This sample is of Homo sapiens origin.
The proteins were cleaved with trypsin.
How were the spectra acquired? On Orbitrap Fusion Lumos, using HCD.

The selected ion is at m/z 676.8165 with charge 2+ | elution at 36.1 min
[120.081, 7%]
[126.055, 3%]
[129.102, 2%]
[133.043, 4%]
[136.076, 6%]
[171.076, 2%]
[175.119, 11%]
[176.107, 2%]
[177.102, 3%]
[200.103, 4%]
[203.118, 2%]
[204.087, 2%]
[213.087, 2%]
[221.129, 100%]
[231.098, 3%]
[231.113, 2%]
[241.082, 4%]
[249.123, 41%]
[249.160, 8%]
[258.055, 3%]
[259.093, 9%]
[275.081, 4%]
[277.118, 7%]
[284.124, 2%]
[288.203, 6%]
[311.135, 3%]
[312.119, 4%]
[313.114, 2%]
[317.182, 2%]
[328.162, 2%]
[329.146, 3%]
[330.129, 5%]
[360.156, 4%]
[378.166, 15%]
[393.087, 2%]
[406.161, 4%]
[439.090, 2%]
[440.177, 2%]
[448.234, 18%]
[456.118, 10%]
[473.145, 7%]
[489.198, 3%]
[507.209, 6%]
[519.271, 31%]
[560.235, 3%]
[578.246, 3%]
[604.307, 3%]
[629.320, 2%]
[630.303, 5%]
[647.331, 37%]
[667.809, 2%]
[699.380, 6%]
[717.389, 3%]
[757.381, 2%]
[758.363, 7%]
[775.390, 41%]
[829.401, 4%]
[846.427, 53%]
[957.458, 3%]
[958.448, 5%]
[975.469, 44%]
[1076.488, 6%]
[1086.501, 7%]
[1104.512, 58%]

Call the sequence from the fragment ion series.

Converting the precursor at m/z 676.8165 (2+) to neutral mass gives 1351.618 Da.

y ladder, starting at 19.018 for water plus a proton, read from the C-terminus:
y1 175.119: +156.101 = R
y2 288.203: +113.084 = L/I
y3 448.234: +160.031 = C(+57.02)
y4 519.271: +71.037 = A
y5 647.331: +128.060 = Q
y6 775.390: +128.059 = Q
y7 846.427: +71.037 = A
y8 975.469: +129.042 = E
y9 1104.512: +129.043 = E
What remains between the final y ion and the whole peptide (MH+)? 248.11 = a mass that would fit F + T

Series: b; read from: N-terminus; start: a proton (1.007):
b2 249.123: +248.116 = a mass that would fit F + T
b3 378.166: +129.043 = E
b4 507.209: +129.043 = E
b5 578.246: +71.037 = A

Sequence with mass gaps: (248.116 Da)EEAQQAC[+57.0215]LR. L = Leu or Ile.

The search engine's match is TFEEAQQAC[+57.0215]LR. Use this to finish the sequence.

- TF: calculated 248.116, observed 248.116
The whole peptide comes to 1351.619 Da, against 1351.618 measured.

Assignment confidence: firm, 99%
Marked peaks: 120.081 imm(F), 133.043 imm(C(cam)), 175.119 y1, 200.103 AQ internal, 221.129 a2, 231.098 EE-CO internal, 231.113 b2-H2O, 241.082 EE-H2O internal, 249.123 b2, 259.093 EE internal, 277.118 FE internal, 288.203 y2, 311.135 EAQ-H2O internal, 312.119 EEA-H2O internal, 328.162 AQQ internal, 329.146 EAQ internal, 330.129 EEA internal, 360.156 b3-H2O, 378.166 b3, 406.161 FEE internal, 448.234 y3, 489.198 b4-H2O, 507.209 b4, 519.271 y4, 560.235 b5-H2O, 578.246 b5, 630.303 y5-NH3, 647.331 y5, 667.809 precursor-H2O 2+, 758.363 y6-NH3, 775.390 y6, 829.401 y7-NH3, 846.427 y7, 957.458 y8-H2O, 958.448 y8-NH3, 975.469 y8, 1086.501 y9-H2O, 1104.512 y9